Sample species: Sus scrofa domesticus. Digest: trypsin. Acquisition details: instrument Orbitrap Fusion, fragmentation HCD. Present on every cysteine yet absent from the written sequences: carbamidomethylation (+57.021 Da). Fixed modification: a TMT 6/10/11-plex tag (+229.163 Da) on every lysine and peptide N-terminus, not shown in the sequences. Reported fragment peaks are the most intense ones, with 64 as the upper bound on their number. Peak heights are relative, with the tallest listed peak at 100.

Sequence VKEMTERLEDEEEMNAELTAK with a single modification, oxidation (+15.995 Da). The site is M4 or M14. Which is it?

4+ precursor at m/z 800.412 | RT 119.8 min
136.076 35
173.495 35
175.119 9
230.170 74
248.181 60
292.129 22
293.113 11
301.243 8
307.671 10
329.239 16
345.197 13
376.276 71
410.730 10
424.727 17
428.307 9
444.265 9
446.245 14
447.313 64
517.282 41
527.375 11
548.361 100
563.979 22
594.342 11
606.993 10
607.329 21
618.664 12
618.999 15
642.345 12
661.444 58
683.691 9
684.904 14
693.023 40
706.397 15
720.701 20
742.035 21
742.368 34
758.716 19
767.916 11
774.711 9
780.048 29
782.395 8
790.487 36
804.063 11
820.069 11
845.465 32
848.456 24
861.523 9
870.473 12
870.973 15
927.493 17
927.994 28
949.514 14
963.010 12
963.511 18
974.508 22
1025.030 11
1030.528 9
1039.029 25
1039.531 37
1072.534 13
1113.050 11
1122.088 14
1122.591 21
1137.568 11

The peptide is VKEMTERLEDEEEM[Oxidation]NAELTAK, with the modification on M14. M14 fits b13+++ at 693.023, b10++ at 845.465 and b13++ at 1039.029; the alternative, M4, fails to.

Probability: 0.90
Ion assignments: 376.276 y1 | 447.313 y2 | 548.361 y3 | 661.444 y4 | 790.487 y5 | 861.523 y6 | 329.239 b1 | 845.465 b10++ | 563.979 b10+++ | 606.993 b11+++ | 974.508 b12++ | 1039.029 b13++ | 693.023 b13+++ | 742.035 b14+++ | 780.048 b15+++ | 301.243 a1 | 230.170 whole tag | 607.329 b11+++ isotope | 742.368 b14+++ isotope | 1039.531 b13++ isotope